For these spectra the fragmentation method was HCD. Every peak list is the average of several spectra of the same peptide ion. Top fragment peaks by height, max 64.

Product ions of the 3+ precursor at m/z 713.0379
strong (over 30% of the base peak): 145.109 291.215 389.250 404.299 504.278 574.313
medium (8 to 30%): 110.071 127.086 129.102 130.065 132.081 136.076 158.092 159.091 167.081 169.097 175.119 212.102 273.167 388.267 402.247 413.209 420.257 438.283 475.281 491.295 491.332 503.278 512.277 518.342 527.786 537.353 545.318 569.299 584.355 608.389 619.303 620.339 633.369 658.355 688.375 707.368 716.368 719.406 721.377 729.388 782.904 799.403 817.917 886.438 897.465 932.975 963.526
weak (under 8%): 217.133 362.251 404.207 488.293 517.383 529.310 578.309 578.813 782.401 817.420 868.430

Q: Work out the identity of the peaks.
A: y4 = 504.278, y3 = 389.250, b4 = 574.313, intact tag = 145.109, y8-H2O++ = 569.299, y1 = 175.119, b3 = 503.278, immonium Y = 136.076, y12++ = 817.917, b1 = 273.167, precursor-NH3+++ = 707.368, y5 = 619.303, a3 = 475.281, b5 = 721.377, y7++ = 527.786, y1-NH3 = 158.092, y14++ = 932.975, y11++ isotope = 782.904, y8++ isotope = 578.813, y8++ = 578.309, y11++ = 782.401, b11++ = 817.420, b2 = 404.207

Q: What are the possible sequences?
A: [+144.1021]-QMVAFFNTYK[+144.1021]DDITR
Probability correct: 0.99

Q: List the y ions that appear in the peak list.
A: y1, y3, y4, y5, y7, y8, y11, y12 and y14.

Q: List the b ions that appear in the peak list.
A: b1, b2, b3, b4, b5 and b11.

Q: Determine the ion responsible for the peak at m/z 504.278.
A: Peak at m/z 504.278, assigned y4: the last 4 residues (DITR), charge 1+.